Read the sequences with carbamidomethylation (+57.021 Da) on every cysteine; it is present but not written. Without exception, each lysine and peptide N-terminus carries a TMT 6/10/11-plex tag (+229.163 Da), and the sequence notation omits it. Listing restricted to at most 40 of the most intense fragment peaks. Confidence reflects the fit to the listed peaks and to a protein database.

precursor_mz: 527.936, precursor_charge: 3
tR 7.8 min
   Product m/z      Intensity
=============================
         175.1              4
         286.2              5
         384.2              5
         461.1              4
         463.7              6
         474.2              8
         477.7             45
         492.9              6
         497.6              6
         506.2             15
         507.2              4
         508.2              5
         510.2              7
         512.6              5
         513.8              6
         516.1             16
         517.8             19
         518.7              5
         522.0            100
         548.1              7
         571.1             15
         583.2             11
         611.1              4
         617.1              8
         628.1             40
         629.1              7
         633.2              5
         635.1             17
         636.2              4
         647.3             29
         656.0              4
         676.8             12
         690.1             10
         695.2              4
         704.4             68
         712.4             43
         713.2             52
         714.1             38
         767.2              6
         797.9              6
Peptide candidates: {"GSSSSYRGPGQNR": 0.99}
Chemical formula: C61[13C]4H105N22[15N]O23
Calculated monoisotopic mass: 1580.7858 Da
Bond coverage: 8 of 12
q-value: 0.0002
Assigned peaks: 175.1: y1 | 461.1: b3 | 477.7: b7²⁺ | 506.2: b8²⁺ | 517.8: y9²⁺ | 522.0: prec-H2O³⁺ | 548.1: b4 | 571.1: y5 | 583.2: b10²⁺ | 617.1: b5-H2O | 628.1: y6 | 629.1: y6+i | 635.1: b5 | 636.2: b5+i | 647.3: b11²⁺ | 695.2: b12-H2O²⁺ | 704.4: b12²⁺ | 767.2: y7-NH3

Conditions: The sample was taken from Mus musculus. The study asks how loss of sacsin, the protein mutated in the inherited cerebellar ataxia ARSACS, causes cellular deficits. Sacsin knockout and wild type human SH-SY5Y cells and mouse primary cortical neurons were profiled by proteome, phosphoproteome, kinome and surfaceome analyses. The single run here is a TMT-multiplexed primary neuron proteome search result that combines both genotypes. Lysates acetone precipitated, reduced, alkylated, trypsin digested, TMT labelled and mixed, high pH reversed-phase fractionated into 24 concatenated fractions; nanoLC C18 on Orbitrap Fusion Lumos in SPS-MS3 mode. For digestion, trypsin was used. The technique used to fragment the peptides was CID. The fragment scans are low resolution (about ±0.5 m/z).